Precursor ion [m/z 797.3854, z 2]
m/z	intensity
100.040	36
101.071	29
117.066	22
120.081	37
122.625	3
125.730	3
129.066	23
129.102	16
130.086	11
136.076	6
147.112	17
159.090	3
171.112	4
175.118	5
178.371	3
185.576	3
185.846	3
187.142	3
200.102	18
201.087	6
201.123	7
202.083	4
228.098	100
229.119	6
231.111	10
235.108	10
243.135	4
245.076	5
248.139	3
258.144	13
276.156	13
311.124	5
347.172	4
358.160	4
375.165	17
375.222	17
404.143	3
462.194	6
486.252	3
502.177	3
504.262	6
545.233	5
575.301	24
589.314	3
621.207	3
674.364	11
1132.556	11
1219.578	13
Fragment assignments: b2 at 228.098 | immonium F at 120.081 | b1 at 100.040 | immonium Q at 101.071 | y5 at 575.301 | a2 at 200.102 | y1 at 147.112 | y3 at 375.222 | b3 at 375.165 | y1-H2O at 129.102 | y2-H2O at 258.144 | y2 at 276.156 | y6 at 674.364 | y1-NH3 at 130.086 | y10 at 1132.556 | int(FS) at 235.108 | int(EV-CO) at 201.123 | y4 at 504.262 | int(AE) at 201.087 | int(EV) at 229.119 | b4 at 462.194 | int(DE) at 245.076 | b5-H2O at 545.233 | int(DEL) at 358.160 | a3 at 347.172 | int(VA) at 171.112 | int(EL) at 243.135 | y4-H2O at 486.252
Peptide: (+42.01)-GQFSTDELVAEVEK
P(correct): 0.99
Mods: acetylation on the N-terminus | Molecular formula: C69H108N16O27 | Matched intensity: 78% | Measured neutral mass: 1592.756 Da | Stretches of unproven order: T5-L8

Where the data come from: The sample analysed here came from Homo sapiens. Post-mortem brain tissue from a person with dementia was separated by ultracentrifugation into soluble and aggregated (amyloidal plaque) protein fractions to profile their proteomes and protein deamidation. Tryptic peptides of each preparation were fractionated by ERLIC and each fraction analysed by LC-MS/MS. Sample details: run type: fraction series; material: post-mortem brain tissue; clinical group: dementia; fraction: ERLIC fraction 16. Digested with trypsin. Acquired with HCD fragmentation.